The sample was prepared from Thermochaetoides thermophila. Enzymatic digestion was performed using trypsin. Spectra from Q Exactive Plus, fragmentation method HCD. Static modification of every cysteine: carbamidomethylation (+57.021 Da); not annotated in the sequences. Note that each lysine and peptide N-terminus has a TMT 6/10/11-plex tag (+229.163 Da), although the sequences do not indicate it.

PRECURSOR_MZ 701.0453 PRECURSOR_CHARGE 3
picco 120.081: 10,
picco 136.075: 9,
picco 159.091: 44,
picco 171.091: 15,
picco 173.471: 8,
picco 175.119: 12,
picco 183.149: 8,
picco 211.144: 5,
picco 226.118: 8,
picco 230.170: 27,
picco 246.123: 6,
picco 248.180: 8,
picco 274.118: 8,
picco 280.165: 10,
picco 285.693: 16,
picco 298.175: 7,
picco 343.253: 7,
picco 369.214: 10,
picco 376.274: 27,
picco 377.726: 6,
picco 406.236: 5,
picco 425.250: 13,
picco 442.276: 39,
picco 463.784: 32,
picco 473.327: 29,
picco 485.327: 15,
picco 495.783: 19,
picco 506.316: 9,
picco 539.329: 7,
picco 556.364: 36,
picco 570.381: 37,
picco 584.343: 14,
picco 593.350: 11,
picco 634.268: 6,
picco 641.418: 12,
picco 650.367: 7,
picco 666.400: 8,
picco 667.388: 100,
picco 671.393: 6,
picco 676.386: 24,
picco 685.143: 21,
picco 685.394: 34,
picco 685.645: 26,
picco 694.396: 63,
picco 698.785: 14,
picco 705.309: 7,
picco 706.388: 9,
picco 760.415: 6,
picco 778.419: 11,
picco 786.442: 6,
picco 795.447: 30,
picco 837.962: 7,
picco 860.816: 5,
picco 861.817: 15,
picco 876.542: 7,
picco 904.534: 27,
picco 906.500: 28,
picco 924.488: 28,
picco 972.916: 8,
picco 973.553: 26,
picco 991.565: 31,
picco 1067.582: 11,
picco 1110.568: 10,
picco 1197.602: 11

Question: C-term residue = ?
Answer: Arginine, written R.

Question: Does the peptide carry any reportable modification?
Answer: Modifications to report: none.

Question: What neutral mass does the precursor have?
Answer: With 1.00728 as the proton mass, (m/z − 1.00728) × 3 = 2100.114 Da.

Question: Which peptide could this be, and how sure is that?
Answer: LYSTPLSWEQPQPGIR (almost certain, 99%)

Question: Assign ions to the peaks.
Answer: 136.075 [imm. Y], 159.091 [imm. W], 175.119 [y1], 183.149 [int. PL-CO], 211.144 [int. PL], 226.118 [int. QP], 230.170 [intact tag], 246.123 [int. SW-CO], 274.118 [int. SW], 280.165 [int. PLS-H2O], 298.175 [int. PLS], 343.253 [b1], 425.250 [y4-NH3], 442.276 [y4], 506.316 [b2], 593.350 [b3], 650.367 [y6-NH3], 666.400 [a4], 667.388 [y6], 676.386 [b4-H2O], 694.396 [b4], 778.419 [y7-NH3], 795.447 [y7], 876.542 [a6], 904.534 [b6], 924.488 [y8], 973.553 [b7-H2O], 991.565 [b7], 1110.568 [y9], 1197.602 [y10]

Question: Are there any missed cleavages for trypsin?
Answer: Zero.

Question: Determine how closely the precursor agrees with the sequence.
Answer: Theory gives m/z 701.0475; the error is then -3.1 ppm.

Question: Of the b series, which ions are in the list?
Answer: b1, b2, b3, b4, b6 and b7.

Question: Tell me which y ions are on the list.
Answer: y1, y4, y6, y7, y8, y9 and y10.